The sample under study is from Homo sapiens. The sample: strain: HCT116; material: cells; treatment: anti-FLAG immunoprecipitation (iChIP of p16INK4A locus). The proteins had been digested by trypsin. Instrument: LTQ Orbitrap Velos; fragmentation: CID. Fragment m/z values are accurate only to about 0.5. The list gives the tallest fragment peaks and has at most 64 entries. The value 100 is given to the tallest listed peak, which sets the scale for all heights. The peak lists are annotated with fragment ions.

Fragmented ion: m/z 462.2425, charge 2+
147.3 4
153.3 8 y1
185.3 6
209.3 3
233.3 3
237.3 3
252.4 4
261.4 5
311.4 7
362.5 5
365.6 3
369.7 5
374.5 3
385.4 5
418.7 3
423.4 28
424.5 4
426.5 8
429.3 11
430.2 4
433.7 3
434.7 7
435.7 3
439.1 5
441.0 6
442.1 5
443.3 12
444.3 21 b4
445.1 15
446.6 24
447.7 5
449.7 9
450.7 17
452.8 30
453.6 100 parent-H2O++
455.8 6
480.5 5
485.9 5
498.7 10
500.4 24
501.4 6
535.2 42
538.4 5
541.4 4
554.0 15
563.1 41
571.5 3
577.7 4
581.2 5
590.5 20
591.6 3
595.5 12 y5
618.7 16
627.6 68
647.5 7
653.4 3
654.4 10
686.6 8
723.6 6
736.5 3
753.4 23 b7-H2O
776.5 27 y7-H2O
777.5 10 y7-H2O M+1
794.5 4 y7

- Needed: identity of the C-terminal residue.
  Lysine, symbol K.

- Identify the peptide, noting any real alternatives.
  EAQDDLVK[Label:13C(6)], 99%

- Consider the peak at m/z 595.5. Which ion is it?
  The m/z 595.5 peak is y5, meaning the last 5 residues (DDLVK), charge 1+.

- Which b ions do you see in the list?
  b4.